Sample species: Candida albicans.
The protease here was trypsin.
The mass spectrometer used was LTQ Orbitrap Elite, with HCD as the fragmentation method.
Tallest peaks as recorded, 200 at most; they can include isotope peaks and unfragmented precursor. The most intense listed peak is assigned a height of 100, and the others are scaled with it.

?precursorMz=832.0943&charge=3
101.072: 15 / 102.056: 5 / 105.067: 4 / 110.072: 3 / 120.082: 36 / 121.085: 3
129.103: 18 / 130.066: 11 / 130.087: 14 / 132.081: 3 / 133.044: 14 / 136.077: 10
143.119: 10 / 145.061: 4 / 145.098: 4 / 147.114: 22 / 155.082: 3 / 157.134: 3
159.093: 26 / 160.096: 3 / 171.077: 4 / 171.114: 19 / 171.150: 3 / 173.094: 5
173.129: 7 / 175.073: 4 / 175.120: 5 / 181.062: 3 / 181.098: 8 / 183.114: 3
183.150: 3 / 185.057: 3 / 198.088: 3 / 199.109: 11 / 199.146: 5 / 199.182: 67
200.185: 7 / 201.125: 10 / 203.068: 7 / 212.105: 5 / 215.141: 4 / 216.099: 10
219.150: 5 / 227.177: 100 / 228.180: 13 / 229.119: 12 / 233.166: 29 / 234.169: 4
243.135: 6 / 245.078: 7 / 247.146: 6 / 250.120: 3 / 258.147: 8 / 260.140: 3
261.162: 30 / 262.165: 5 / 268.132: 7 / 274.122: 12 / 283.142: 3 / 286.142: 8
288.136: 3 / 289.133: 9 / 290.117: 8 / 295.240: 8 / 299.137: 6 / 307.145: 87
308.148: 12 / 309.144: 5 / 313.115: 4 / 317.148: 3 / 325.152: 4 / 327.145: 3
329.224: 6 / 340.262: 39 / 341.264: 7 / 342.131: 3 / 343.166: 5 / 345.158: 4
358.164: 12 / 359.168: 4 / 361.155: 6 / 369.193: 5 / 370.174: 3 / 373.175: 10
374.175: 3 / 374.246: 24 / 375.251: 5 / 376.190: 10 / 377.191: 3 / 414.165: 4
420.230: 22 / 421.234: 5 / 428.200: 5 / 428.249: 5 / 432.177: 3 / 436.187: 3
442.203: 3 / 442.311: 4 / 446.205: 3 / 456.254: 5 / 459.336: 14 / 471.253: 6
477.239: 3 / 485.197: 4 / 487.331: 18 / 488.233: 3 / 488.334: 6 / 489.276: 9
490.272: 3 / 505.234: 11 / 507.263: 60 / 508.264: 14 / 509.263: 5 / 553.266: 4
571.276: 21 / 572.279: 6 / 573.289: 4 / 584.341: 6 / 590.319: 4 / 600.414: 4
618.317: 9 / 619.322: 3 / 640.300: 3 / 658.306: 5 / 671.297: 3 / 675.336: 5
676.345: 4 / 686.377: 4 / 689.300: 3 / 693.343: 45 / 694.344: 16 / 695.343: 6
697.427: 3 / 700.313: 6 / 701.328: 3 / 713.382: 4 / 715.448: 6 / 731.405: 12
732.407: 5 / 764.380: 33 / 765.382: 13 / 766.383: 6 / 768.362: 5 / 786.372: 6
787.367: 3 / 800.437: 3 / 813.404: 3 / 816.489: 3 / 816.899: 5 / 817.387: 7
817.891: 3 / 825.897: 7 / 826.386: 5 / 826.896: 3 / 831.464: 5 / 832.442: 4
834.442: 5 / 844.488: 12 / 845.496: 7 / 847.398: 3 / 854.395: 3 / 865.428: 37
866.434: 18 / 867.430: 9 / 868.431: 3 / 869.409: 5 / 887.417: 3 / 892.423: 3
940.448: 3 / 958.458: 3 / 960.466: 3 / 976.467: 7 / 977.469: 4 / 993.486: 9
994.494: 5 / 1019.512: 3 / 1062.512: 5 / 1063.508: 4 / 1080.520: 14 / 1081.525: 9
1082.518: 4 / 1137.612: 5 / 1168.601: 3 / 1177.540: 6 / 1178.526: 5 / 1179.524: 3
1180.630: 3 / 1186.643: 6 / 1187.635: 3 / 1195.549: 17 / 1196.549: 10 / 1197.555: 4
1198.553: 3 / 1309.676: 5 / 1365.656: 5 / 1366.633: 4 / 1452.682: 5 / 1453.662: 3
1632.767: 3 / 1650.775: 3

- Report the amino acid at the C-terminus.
  That is lysine (K).

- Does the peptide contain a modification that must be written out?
  Yes, this peptide carries carbamidomethylation on C21.

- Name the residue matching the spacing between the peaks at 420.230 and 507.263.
  Difference 87.033, in line with serine (S) (residue mass 87.032).

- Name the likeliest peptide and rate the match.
  LLLFLDEPTSGLDSQTAWSIC[+57.0215]K
Confidence in the match: 99%

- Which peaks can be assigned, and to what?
  147.114 [y1], 307.145 [y2], 420.230 [y3], 507.263 [y4], 693.343 [y5], 764.380 [y6], 865.428 [y7], 993.486 [y8], 1080.520 [y9], 1195.549 [y10], 1365.656 [y12], 1452.682 [y13], 1650.775 [y15], 825.897 [y15++], 227.177 [b2], 340.262 [b3], 487.331 [b4], 600.414 [b5], 715.448 [b6], 844.488 [b7], 1186.643 [b11], 129.103 [y1-H2O], 130.087 [y1-NH3], 289.133 [y2-H2O], 290.117 [y2-NH3], 675.336 [y5-H2O], 976.467 [y8-NH3], 1062.512 [y9-H2O], 1177.540 [y10-H2O], 1178.526 [y10-NH3], 768.362 [y14-H2O++], 1632.767 [y15-H2O], 816.899 [y15-H2O++], 817.387 [y15-NH3++], 697.427 [b6-H2O], 199.182 [a2], 459.336 [a4], 816.489 [a7], 143.119 [internal GL-CO], 145.061 [internal SG], 145.098 [internal TA-CO], 155.082 [internal TA-H2O], 171.114 [internal GL], 173.094 [internal TA], 173.129 [internal SI-CO], 175.073 [internal DS-CO], 181.098 [internal PT-H2O], 183.114 [internal SI-H2O], 185.057 [internal DS-H2O], 198.088 [internal SQ-H2O], 199.109 [internal PT], 201.125 [internal SI], 203.068 [internal DS], 216.099 [internal SQ], 229.119 [internal LD], 233.166 [internal LF-CO], 245.078 [internal DE], 258.147 [internal SGL], 261.162 [internal LF], 268.132 [internal PTS-H2O], 274.122 [internal WS], 286.142 [internal PTS], 299.137 [internal SQT-H2O], 317.148 [internal SQT], 327.145 [internal AWS-H2O], 342.131 [internal DEP], 343.166 [internal PTSG], 345.158 [internal AWS], 358.164 [internal LDE], 361.155 [internal SIC[+57.0215]], 373.175 [internal SGLD], 374.246 [internal LLF], 376.190 [internal FLD], 432.177 [internal DSQT], 446.205 [internal TAWS], 489.276 [internal LFLD], 505.234 [internal FLDE], 571.276 [internal PTSGLD], 101.072 [Imm-Q], 102.056 [Imm-E], 120.082 [Imm-F], 133.044 [Imm-C(cam)], 159.093 [Imm-W], 121.085 [Imm-F 13C], 160.096 [Imm-W 13C], 200.185 [a2 13C], 228.180 [b2 13C], 234.169 [internal LF-CO 13C], 262.165 [internal LF 13C], 308.148 [y2 13C], 341.264 [b3 13C], 359.168 [internal LDE 13C], 374.175 [internal SGLD 13C], 375.251 [internal LLF 13C], 377.191 [internal FLD 13C], 421.234 [y3 13C], 488.334 [b4 13C], 508.264 [y4 13C], 509.263 [y4 13C2], 572.279 [internal PTSGLD 13C], 676.345 [y5-H2O 13C], 694.344 [y5 13C], 695.343 [y5 13C2], 765.382 [y6 13C], 766.383 [y6 13C2], 817.891 [y15-NH3++ 13C], 845.496 [b7 13C], 866.434 [y7 13C], 867.430 [y7 13C2], 868.431 [y7 13C3], 977.469 [y8-NH3 13C], 994.494 [y8 13C], 1063.508 [y9-H2O 13C], 1081.525 [y9 13C], 1179.524 [y10-NH3 13C], 1196.549 [y10 13C], 1197.555 [y10 13C2], 1198.553 [y10 13C3]

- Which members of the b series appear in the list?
  b2, b3, b4, b5, b6, b7 and b11.

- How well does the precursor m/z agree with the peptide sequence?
  The mass error is +6.0 ppm, as the calculated m/z is 832.0893.

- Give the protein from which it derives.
  Multidrug resistance protein CDR2 (CDR2, P78595), residues 1019 to 1040 (other genes whose proteins hold it: 2).

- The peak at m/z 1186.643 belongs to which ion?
  The signal at m/z 1186.643 corresponds to b11, namely the first 11 residues (LLLFLDEPTSG), charge 1+.